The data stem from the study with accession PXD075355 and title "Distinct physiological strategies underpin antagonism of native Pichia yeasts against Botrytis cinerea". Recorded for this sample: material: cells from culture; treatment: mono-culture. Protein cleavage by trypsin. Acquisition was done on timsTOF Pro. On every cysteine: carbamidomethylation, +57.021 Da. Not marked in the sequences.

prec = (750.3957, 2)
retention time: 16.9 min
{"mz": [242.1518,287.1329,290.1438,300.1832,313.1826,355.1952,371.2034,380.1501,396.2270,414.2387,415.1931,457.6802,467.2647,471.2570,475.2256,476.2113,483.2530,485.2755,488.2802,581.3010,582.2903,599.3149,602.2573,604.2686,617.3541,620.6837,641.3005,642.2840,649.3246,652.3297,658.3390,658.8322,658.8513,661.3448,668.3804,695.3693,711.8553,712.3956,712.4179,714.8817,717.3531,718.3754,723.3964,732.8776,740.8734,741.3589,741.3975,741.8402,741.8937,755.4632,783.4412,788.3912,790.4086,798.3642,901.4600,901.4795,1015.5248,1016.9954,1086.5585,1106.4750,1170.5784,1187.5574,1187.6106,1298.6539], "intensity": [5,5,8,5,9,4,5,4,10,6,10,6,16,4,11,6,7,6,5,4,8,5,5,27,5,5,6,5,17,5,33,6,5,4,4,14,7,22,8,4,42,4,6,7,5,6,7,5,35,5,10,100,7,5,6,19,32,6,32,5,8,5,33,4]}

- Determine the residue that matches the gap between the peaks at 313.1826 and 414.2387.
  Gap of 101.0561 observed, consistent with residue mass 101.0477 for threonine (T).

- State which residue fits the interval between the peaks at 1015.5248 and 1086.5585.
  Subtraction gives 71.0337, which matches the residue mass of alanine (A) (71.0371).

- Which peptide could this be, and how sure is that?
  AIQTANIALENADR
Est. probability: 99%
Other candidates: none found

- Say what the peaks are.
  290.1438 = y2, 475.2256 = y4, 604.2686 = y5, 717.3531 = y6, 788.3912 = y7, 901.4795 = y8, 1015.5248 = y9, 1086.5585 = y10, 1187.6106 = y11, 658.3390 = y12++, 714.8817 = y13++, 313.1826 = b3, 414.2387 = b4, 485.2755 = b5, 599.3149 = b6, 712.3956 = b7, 783.4412 = b8, 1170.5784 = y11-NH3, 1298.6539 = y12-NH3, 649.3246 = y12-H2O++, 396.2270 = b4-H2O, 467.2647 = b5-H2O, 581.3010 = b6-H2O, 582.2903 = b6-NH3, 695.3693 = b7-NH3, 741.3975 = prec-H2O++, 741.8937 = prec-NH3++, 242.1518 = internal-IQ, 415.1931 = internal-QTAN

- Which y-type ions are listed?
  y2, y4, y5, y6, y7, y8, y9, y10, y11, y12 and y13.